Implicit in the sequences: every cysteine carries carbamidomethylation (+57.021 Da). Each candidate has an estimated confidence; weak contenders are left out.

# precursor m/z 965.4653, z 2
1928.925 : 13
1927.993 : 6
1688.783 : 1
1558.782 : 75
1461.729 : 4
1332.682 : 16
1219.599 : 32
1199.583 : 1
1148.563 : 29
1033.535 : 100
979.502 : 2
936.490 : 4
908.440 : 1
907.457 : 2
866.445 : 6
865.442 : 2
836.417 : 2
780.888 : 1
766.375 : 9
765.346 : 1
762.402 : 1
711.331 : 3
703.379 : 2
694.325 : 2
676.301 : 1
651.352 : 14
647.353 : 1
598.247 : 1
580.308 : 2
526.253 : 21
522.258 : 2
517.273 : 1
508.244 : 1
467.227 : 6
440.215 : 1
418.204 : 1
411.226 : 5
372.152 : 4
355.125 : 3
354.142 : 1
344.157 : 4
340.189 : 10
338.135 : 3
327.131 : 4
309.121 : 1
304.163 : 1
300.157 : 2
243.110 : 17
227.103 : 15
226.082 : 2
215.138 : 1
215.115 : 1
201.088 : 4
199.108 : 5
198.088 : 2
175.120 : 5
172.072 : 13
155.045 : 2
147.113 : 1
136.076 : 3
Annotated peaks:
y9	1033.535
y14	1558.782
y11	1219.599
y10	1148.563
int(PELAD)	526.253
b3	243.110
y12	1332.682
int(EP)	227.103
y5	651.352
b2	172.072
int(PEL)	340.189
y6	766.375
y3	467.227
int(PELA)	411.226
int(EP-CO)	199.108
y1	175.120
y13	1461.729
b4	372.152
int(AE)	201.088
a4	344.157
y8	936.490
imm Y	136.076
b4-NH3	355.125
b7	711.331
y7	865.442
b3-NH3	226.082
y4	580.308
b2-NH3	155.045
int(LAD)	300.157
y9(2+)	517.273
b4-H2O	354.142
b8-NH3	765.346
a3	215.115
y2	304.163
b6	598.247
Plausible peptides:
- GNAEPELADPAVDAIYER (99%)
Elemental formula: C83H128N22O31
Monoisotopic mass: 1928.9116 Da
Mass error: +2.3 ppm
Explained intensity: 88%
Bond coverage: 16 of 17
From protein: protein O-GlcNAc transferase (HWQ14_13485, A0A7H8UL77)
Protein positions: 512-529
Organism: Enterobacter cloacae
Measured neutral mass: 1928.916 Da

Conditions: This sample is of Enterobacter cloacae origin. The sample: strain: ATCC 23355; material: cell lysate; extract: streptavidin enrichment of click-labelled proteins. Proteins were subjected to digestion with trypsin. Note that the instrument was Q Exactive Plus. Where isotope peaks gave a fragment's charge, it was converted to its singly charged m/z.